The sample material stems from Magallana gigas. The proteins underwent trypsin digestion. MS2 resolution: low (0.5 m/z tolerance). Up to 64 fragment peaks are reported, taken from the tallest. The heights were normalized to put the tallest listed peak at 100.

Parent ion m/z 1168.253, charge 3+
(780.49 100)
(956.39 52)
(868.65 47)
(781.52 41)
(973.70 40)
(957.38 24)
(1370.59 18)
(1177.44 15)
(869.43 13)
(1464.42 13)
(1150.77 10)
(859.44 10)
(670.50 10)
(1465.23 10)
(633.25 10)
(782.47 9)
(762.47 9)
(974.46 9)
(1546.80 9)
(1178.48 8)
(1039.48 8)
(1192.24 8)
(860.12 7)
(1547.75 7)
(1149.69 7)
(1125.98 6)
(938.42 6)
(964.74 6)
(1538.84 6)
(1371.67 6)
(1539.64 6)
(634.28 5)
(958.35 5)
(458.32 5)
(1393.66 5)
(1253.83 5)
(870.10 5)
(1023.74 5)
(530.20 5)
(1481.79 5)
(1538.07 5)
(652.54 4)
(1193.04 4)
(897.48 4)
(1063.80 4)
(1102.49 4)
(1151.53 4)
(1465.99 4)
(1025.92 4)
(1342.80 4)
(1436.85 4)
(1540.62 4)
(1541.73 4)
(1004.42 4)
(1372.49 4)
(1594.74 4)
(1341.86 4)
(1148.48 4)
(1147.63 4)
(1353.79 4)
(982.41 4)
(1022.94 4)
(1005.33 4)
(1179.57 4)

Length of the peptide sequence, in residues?
Length: 35 residues.

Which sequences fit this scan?
(ac)-SWLFGMGGGGQGPPSVPLPPSDGKDGSDPPKPLTK
Match probability: 99%

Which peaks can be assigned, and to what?
458.32 is y4 | 633.25 is b5 | 670.50 is y13++ | 762.47 is y7-H2O | 780.49 is y7 | 781.52 is y7 iso1 | 859.44 is y17-H2O++ | 868.65 is y17++ | 973.70 is y19++ | 982.41 is y9 | 1022.94 is y20++ | 1039.48 is y10 | 1177.44 is b12 | 1178.48 is b12 iso1 | 1192.24 is y24++ | 1341.86 is y28++ | 1370.59 is y29++ | 1464.42 is y31++

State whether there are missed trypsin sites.
1, namely after K24.

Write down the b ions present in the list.
b5 and b12.